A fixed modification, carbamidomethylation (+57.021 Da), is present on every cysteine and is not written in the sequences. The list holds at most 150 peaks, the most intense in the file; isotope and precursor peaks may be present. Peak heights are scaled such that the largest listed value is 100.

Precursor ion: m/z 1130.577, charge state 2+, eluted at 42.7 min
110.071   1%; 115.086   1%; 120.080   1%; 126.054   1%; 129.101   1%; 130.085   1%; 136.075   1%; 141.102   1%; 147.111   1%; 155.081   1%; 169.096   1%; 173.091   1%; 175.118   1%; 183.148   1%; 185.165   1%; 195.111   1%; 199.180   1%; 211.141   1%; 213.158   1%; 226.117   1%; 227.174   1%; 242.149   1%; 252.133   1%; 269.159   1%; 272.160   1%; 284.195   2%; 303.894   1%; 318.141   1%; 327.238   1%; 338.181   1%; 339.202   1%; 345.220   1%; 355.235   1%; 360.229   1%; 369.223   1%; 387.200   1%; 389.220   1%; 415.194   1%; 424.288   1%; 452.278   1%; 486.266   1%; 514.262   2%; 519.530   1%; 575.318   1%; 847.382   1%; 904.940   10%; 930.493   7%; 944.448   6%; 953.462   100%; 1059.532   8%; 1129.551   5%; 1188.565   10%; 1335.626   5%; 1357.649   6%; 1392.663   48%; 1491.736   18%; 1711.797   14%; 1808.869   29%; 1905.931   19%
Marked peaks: 175.118 y1 +R, 345.220 y3 +AV, 575.318 y5 +TE, 930.493 y9, 1059.532 y10 +E, 1188.565 y11 +E, 1335.626 y12 +F, 1392.663 y13 +G, 1491.736 y14 +V, 1711.797 y16 +GY, 1808.869 y17 +P, 904.940 y17^2+, 1905.931 y18 +P, 953.462 y18^2+, 227.174 b2 +LI, 284.195 b3 +G, 355.235 b4 +A, 452.278 b5 +P, 944.448 y18-H2O^2+, 199.180 a2, 327.238 a4, 424.288 a5, 141.102 internal AP-CO, 155.081 internal PG, 169.096 internal AP, 195.111 internal PP, 226.117 internal GAP, 242.149 internal QL, 252.133 internal PPG, 318.141 internal PGY, 339.202 internal IGAP, 415.194 internal PPGY, 514.262 internal PPGYV, 120.080 imm(F), 136.075 imm(Y)
Proposed peptide: LIGAPPGYVGFEEGGQLTEAVR
Match confidence: very likely
Modifications: none; Molecular formula: C102H158N26O32; Theoretical neutral mass: 2259.1535 Da; Explained intensity: 94%; Backbone bonds with an ion: 14 of 21; Order taken from the database: G7-Y8, G14-L17, T18-E19, A20-V21

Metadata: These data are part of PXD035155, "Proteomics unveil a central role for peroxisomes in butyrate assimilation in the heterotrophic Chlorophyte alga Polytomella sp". Species sampled: Polytomella sp. SAG 198.80. Total cell proteins stacked in 12% SDS-PAGE, in-gel trypsin digestion; nanoLC-MS/MS on Ultimate 3000 RSLCnano with C18 column (80 min gradient) and Q Exactive HF; label-free MS1 quantification. The sample: strain: SAG 198.80; material: cells; medium: HAP medium with acetate (1 gC/L); time: exponential growth phase. The peptides come from proteins digested with trypsin. Mass spectrometer used: Q Exactive HF.